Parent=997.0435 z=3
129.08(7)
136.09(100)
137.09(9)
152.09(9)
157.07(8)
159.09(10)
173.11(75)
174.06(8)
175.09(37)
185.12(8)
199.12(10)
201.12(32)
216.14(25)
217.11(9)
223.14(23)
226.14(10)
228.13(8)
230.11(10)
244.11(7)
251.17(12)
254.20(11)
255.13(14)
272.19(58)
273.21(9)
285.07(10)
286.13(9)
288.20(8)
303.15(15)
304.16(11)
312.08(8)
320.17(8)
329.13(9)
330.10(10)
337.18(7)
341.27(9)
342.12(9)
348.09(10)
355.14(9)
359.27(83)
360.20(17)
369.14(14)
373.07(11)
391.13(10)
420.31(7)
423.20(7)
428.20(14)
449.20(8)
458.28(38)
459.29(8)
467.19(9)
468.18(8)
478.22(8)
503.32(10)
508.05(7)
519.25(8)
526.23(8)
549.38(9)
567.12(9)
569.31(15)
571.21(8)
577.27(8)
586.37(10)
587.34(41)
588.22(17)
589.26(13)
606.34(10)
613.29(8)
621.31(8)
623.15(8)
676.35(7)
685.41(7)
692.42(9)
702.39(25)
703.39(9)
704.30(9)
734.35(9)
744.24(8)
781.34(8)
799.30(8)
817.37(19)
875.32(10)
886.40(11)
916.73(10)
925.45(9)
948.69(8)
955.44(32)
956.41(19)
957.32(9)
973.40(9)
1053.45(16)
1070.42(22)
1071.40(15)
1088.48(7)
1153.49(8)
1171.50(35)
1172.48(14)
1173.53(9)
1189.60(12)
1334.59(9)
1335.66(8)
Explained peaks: 175.09 -> y1 +R, 272.19 -> y2 +P, 359.27 -> y3 +S, 458.28 -> y4 +V, 587.34 -> y5 +E, 702.39 -> y6 +D, 817.37 -> y7 +D, 1071.40 -> y9 +S[Phospho]S, 201.12 -> b2 +SI, 288.20 -> b3 +S, 503.32 -> b5 +QS, 157.07 -> y1-H2O, 254.20 -> y2-H2O, 255.13 -> y2-NH3, 569.31 -> y5-H2O, 685.41 -> y6-NH3, 799.30 -> y7-H2O, 1053.45 -> y9-H2O, 1088.48 -> y10-H3PO4, 1189.60 -> y11-H3PO4, 337.18 -> b7-H3PO4++, 955.44 -> b9-H2O, 173.11 -> a2, 886.40 -> b8 or y8-H2O, 973.40 -> b9 or y9-H3PO4, 136.09 -> imm(Y), 360.20 -> y3 M+1, 459.29 -> y4 M+1, 588.22 -> y5 M+1, 703.39 -> y6 M+1, 956.41 -> b9-H2O M+1
Best match: SISQSS[Phospho]TDSYSSAASYTDS[Phospho]SDDEVSPR
Estimated probability: 0.25
Other candidates: SISQSS[Phospho]TDSYSSAASYTDSS[Phospho]DDEVSPR (prob. 0.15); SISQS[Phospho]STDSYSSAASYTDS[Phospho]SDDEVSPR (prob. 0.10); SISQSST[Phospho]DSYSSAASYTDS[Phospho]SDDEVSPR (prob. 0.10)
The doubt is over which residue is modified.

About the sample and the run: Material from Mus musculus was analysed. The instrument in this experiment was Orbitrap Fusion Lumos. MS2 resolution: low (0.5 m/z tolerance).